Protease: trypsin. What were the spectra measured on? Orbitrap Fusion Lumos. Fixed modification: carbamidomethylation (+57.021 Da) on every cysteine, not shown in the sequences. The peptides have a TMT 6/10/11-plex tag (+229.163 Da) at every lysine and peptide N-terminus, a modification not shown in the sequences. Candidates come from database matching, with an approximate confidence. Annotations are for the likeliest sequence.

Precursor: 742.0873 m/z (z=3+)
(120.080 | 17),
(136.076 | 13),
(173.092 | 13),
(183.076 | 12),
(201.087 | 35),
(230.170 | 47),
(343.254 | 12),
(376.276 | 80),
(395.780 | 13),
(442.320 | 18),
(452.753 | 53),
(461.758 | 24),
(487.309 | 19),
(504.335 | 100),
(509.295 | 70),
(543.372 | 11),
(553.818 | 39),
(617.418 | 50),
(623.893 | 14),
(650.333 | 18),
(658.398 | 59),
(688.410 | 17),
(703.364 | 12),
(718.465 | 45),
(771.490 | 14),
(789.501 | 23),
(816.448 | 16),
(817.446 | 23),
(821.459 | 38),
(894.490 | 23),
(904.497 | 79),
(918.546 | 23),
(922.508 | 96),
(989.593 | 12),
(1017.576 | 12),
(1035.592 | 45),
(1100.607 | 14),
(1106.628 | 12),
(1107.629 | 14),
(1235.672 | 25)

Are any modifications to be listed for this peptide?
None to report.

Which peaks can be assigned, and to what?
y(1) (376.276), y(2) (504.335), y(3) (617.418), y(4) (718.465), y(5) (789.501), y(6) (918.546), b(1) (343.254), b(2) (442.320), b(3) (543.372), b(4) (658.398), b(5) (821.459), b(6) (922.508), b(7) (1035.592), b(8) (1106.628), b(9) (1235.672), y(2)-17 (487.309), y(5)-18 (771.490), y(8)-18 (1100.607), b(6)-18 (904.497), b(7)-18 (1017.576), internal AT (173.092), internal AE-18 (183.076), internal AE (201.087), Y immonium (136.076), intact tag (230.170), b(8) 13C (1107.629)

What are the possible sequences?
1) IVTDYTLAEAEATLQK (high)

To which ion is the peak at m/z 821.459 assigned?
What appears at m/z 821.459 is b(5), namely the first 5 residues (IVTDY), charge 1+.